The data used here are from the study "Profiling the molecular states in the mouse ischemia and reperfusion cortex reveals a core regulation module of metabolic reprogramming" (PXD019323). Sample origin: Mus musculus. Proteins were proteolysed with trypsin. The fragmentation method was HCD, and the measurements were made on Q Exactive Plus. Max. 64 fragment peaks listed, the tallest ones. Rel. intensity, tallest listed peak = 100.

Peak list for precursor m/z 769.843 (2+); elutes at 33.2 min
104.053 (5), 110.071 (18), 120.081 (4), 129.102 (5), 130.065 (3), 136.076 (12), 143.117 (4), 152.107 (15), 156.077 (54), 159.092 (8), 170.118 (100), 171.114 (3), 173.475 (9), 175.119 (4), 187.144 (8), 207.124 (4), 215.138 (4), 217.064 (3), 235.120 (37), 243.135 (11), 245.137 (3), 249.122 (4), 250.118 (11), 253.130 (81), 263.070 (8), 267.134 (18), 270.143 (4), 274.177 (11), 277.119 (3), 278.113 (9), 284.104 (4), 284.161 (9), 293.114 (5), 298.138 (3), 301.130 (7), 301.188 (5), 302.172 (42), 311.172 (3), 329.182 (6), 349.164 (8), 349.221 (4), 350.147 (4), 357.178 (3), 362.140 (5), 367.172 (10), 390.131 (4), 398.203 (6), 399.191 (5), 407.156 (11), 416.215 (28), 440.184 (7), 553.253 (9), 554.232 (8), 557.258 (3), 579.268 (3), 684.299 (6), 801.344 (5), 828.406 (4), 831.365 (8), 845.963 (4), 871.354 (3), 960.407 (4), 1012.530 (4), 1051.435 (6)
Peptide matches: {"SK[+86.0368]NYEFMWNPH": "highly likely"}
Monoisotopic mass: 1537.6660 Da
Explained intensity: 62%
Bond coverage: 9 of 10
Interpreted peaks:
253.130	y(2)
156.077	y(1)
302.172	b(2)
235.120	y(2)-H2O
416.215	b(3)
110.071	imm H
136.076	imm Y
407.156	int(NYE)
274.177	a(2)
250.118	int(NY-CO)
367.172	y(3)
278.113	int(NY)
284.161	b(2)-H2O
553.253	y(4)
831.365	y(6)
159.092	imm W
349.164	y(3)-H2O
440.184	int(YEF)
301.130	int(WN)
684.299	y(5)
398.203	b(3)-H2O
329.182	int(K[+86.0368]N)
104.053	imm M
293.114	int(YE)
399.191	b(3)-NH3
301.188	int(K[+86.0368]N-CO)
960.407	y(7)
350.147	y(3)-NH3
249.122	int(EF-CO)
120.081	imm F
277.119	int(EF)